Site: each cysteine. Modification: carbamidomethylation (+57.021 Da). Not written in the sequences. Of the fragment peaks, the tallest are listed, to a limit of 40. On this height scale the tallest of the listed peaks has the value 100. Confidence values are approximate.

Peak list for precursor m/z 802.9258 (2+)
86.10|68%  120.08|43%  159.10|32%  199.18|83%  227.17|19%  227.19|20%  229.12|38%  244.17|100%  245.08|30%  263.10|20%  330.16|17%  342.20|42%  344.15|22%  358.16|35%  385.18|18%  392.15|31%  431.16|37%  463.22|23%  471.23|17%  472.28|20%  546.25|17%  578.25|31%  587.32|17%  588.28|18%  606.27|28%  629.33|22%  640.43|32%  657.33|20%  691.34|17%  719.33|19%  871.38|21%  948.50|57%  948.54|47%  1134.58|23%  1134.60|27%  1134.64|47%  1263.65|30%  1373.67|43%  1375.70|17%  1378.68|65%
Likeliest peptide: LLDEWFTLDEVPK
Reliability: very strong
PTMs: none; Mass error: +14.7 ppm; Explained intensity: 43%; Bonds covered: 6 of 12; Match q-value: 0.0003; Protein: Extended synaptotagmin-2 (ESYT2, A0FGR8); Protein's organism: Homo sapiens; Neutral mass: 1603.837 Da; Order not shown by the fragments: F6-D9, E10-V11, P12-K13
Peak annotations: 244.17 = y2, 199.18 = a2, 86.10 = immonium L/I, 948.50 = y8, 120.08 = immonium F, 342.20 = b3, 358.16 = internal LDE, 1134.58 = y9, 629.33 = a5, 344.15 = internal DEV, 657.33 = b5, 472.28 = y4, 227.17 = b2, 330.16 = internal TLD

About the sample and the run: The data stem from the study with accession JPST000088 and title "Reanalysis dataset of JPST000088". Source species: Homo sapiens. Proteolysis was carried out with trypsin. Analysis was carried out on TripleTOF 5600.